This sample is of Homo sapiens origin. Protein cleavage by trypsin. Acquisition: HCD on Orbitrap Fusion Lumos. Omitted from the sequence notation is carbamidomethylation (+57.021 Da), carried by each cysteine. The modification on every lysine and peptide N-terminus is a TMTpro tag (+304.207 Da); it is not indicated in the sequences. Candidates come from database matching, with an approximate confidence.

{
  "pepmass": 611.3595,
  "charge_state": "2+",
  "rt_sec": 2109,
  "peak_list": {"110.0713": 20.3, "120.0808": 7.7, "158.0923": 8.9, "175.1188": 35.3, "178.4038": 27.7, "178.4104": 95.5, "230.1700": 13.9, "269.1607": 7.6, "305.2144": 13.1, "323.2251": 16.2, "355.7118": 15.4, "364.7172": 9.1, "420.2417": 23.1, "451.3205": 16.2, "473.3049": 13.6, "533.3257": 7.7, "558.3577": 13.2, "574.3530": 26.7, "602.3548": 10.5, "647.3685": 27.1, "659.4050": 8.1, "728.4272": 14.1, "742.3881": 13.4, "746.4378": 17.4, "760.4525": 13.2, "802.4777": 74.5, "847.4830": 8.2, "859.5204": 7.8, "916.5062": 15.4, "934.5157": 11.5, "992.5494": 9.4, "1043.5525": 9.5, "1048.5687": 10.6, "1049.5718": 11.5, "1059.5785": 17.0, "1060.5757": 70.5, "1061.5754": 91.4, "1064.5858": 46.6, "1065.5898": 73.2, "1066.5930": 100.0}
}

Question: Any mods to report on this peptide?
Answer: Modifications to report: none.

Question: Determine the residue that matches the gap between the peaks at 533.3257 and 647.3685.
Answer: The gap is 114.0428, which matches asparagine (N), residue mass 114.0429.

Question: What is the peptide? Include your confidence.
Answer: DINLSSLR
Confidence: 99%
Alternative assignments: none

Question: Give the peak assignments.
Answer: 175.12 = y1+, 802.48 = y7+, 420.24 = b1+, 533.33 = b2+, 647.37 = b3+, 760.45 = b4+, 847.48 = b5+, 934.52 = b6+, 158.09 = y1-NH3+, 916.51 = b6-H2O+, 602.35 = precursor-H2O++, 305.21 = intact tag

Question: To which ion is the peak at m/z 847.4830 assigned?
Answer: At m/z 847.4830 the ion is b5+, which denotes the first 5 residues (DINLS), charge 1+.

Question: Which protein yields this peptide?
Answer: Disco-interacting protein 2 homolog C (DIP2C, Q9Y2E4), residues 608 to 615.